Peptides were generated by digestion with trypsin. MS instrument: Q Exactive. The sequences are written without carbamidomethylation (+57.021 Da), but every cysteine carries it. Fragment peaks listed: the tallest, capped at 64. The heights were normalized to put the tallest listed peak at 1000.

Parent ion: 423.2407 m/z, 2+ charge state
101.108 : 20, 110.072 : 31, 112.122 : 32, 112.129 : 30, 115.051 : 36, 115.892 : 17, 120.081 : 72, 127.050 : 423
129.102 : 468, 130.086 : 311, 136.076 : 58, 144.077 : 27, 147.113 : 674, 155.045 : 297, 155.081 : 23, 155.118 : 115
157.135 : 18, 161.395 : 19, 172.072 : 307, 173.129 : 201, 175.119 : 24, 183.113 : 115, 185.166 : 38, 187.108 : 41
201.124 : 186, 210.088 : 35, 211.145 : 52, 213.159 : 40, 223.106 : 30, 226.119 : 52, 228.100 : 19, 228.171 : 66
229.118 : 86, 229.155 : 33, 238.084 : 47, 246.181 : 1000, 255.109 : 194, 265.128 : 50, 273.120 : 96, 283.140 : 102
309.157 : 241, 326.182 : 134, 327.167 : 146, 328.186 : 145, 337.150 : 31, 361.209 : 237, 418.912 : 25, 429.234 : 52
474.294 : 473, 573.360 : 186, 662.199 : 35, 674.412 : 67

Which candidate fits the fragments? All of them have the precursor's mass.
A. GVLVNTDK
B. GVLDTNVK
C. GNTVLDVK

C (GNTVLDVK). b and y ions matched: 1 for A, 2 for B and 8 for C.

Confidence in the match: 99%
Fragment ions: y(2) (246.18); y(1) (147.11); y(4) (474.29); y(1)-H2O (129.10); y(1)-NH3 (130.09); b(2) (172.07); b(2)-NH3 (155.05); y(3) (361.21); int(TV-CO) (173.13); b(3)-H2O (255.11); int(TV) (201.12); y(5) (573.36); int(VLD) (328.19); int(TV-H2O) (183.11); b(3) (273.12); int(LD) (229.12); y(6) (674.41); y(2)-H2O (228.17); int(TVLD) (429.23); int(VL) (213.16); int(VL-CO) (185.17); y(2)-NH3 (229.16); a(2) (144.08); imm(K) (101.11)